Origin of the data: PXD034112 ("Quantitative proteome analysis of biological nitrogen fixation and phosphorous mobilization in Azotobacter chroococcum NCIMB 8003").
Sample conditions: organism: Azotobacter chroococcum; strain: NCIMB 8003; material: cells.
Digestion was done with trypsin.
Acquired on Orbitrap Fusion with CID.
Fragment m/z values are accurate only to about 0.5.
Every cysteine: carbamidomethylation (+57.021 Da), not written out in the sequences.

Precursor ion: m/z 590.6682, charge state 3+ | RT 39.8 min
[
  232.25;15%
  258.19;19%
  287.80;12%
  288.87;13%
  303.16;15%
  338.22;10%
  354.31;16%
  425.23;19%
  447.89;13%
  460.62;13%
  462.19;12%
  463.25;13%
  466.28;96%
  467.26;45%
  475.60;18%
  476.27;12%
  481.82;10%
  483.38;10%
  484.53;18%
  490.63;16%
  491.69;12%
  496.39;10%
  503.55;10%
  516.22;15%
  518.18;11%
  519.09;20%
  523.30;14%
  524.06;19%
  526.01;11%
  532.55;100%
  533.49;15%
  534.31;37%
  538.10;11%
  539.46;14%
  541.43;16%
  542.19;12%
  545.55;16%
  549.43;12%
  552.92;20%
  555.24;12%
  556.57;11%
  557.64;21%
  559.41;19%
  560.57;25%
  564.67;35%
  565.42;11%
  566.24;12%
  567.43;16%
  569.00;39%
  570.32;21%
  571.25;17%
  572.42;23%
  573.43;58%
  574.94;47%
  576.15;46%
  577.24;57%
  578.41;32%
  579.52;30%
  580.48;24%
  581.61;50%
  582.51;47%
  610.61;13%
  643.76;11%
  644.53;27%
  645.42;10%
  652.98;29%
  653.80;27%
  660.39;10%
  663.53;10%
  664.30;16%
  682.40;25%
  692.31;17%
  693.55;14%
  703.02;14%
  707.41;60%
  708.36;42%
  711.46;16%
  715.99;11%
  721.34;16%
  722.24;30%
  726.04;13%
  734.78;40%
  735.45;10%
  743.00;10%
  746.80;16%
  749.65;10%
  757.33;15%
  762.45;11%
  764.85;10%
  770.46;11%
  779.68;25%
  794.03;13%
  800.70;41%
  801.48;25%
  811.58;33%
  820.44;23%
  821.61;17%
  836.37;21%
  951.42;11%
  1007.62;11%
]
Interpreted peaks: 232.25 y2 | 303.16 y3 | 707.41 y6 | 820.44 y7 | 800.70 y14(2+) | 534.31 y14(3+) | 258.19 b3 | 532.55 b10(2+) | 734.78 b13(2+) | 466.28 y4 or b5 | 652.98 y11(2+) or b12(2+)
Rank 1: VASAHQKDLLLQYAGR
P(correct): 99%
Formula: C78H128N24O23 | Calculated mass: 1768.9584 Da | Precursor mass error: +13.7 ppm | Share of listed intensity explained: 22% | Cleavages seen: 6 of 15 | Neutral mass: 1768.983 Da